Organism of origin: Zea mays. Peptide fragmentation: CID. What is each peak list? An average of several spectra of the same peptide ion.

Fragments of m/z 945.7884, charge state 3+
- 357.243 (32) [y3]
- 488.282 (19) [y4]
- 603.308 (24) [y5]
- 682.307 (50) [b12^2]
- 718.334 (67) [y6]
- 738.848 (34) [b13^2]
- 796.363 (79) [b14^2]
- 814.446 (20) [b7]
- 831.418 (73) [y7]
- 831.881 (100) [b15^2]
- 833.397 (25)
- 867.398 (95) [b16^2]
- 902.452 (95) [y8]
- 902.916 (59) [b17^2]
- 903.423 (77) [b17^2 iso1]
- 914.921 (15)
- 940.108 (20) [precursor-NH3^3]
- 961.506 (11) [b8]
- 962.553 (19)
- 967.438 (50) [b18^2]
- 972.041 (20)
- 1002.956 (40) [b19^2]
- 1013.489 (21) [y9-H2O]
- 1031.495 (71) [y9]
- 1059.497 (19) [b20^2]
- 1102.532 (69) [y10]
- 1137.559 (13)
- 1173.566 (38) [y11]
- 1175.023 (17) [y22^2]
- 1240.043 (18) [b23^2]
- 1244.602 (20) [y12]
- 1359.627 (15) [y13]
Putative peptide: VLHHLDVFDDGDLDAAAEALDDMPIK (high)
Molecular formula: C124H191N31O43S | Calculated monoisotopic mass: 2834.3433 Da